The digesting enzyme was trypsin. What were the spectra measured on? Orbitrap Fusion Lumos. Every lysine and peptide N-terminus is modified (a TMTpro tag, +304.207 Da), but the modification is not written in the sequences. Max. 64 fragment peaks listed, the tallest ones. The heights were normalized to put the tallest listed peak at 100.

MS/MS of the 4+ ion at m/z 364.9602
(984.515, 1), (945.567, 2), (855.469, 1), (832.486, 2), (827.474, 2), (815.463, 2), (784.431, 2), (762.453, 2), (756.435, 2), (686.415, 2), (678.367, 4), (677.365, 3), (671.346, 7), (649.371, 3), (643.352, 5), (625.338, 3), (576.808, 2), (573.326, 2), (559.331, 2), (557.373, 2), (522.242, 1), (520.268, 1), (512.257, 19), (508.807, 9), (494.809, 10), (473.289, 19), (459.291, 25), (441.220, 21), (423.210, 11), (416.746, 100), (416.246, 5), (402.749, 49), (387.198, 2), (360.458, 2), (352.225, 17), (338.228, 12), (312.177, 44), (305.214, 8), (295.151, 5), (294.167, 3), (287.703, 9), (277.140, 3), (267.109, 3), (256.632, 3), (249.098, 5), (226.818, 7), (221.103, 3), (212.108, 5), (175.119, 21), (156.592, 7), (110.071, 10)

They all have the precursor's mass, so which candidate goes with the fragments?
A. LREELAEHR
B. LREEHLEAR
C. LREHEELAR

The answer is A, LREELAEHR. b and y ions matched in the spectrum: 17 for A, 8 for B and 5 for C.

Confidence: 0.99
Interpreted peaks:
110.07	H immonium
156.59	y(2)^2
175.12	y(1)
212.11	y(3)-H2O^2
249.10	int EH-H2O
256.63	y(4)^2
267.11	int EH
287.70	b(2)^2
294.17	y(2)-H2O
295.15	y(7)^3
305.21	whole tag
312.18	y(2)
352.23	b(3)^2
360.46	p-H2O^4
416.75	b(4)^2
423.21	y(3)-H2O
441.22	y(3)
473.29	b(5)^2
508.81	b(6)^2
512.26	y(4)
520.27	y(8)^2
557.37	b(2)-NH3
573.33	b(7)^2
625.34	y(5)
686.42	b(3)-NH3
815.46	b(4)-NH3
832.49	b(4)
945.57	b(5)